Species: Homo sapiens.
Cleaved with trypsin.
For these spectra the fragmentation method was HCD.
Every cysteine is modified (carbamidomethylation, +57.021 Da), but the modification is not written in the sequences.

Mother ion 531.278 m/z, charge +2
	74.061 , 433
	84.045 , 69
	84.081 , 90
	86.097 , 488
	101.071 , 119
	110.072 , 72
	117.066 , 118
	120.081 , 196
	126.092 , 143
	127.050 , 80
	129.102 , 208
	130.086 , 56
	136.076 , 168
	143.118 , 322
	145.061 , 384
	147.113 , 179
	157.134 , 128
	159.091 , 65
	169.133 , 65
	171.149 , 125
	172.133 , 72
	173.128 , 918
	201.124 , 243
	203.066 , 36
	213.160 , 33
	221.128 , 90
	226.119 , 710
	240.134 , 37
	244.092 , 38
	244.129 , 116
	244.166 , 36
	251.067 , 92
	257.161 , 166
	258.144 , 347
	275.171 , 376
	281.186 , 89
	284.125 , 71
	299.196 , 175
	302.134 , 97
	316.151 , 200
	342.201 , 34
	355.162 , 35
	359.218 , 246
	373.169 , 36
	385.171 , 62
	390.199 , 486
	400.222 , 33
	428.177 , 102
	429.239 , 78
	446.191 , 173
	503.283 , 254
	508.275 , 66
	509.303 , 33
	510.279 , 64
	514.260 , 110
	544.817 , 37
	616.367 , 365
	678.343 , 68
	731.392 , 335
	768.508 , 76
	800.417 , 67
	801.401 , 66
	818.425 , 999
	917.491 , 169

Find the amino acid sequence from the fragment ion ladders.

The precursor has m/z 531.278 and charge 2+, which gives a neutral mass of 1060.541 Da.

y ladder (C-terminus first), start = water + proton (19.018):
y1 147.113: +128.095 = K
y2 275.171: +128.058 = Q
y3 390.199: +115.028 = D
y4 503.283: +113.084 = L/I
y5 616.367: +113.084 = L/I
y6 731.392: +115.025 = D
y7 818.425: +87.033 = S
y8 917.491: +99.066 = V
The gap from the last y ion to the whole peptide (MH+) is 144.06, which corresponds to a gap that could be G + S

The b-ion series, read from the N-terminus, with a start of 1.007 (one proton):
b? 145.061: +144.054 = a gap that could be G + S
b? 244.129: +99.068 = V
b? 446.191: +202.062 = a gap that could be A + M, or D + S

That gives (144.054 Da)VSDLLDQK; these steps do not settle the rest. Read L as L or I.

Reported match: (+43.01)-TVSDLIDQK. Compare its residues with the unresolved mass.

144.054: (+43.01)-T, 144.053 by calculation
Whole peptide: calculated 1060.540 Da, measured 1060.541.

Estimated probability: 99%
Identified fragments:
y7 818.425
b2-H2O 226.119
immonium L/I 86.097
y3 390.199
immonium T 74.061
b1 145.061
y2 275.171
y5 616.367
y2-NH3 258.144
y6 731.392
y4 503.283
y1-H2O 129.102
internal-SDL 316.151
y1 147.113
b4 446.191
y8 917.491
y2-H2O 257.161
immonium Q 101.071
a1 117.066
b2 244.129
b4-H2O 428.177
internal-VSD 302.134
immonium K-NH3 84.081
internal-VSD-H2O 284.125
immonium Q-NH3 84.045
y7-H2O 800.417
y7-NH3 801.401
y1-NH3 130.086
internal-DQ 244.092
y3-NH3 373.169
internal-SD 203.066
internal-DLI 342.201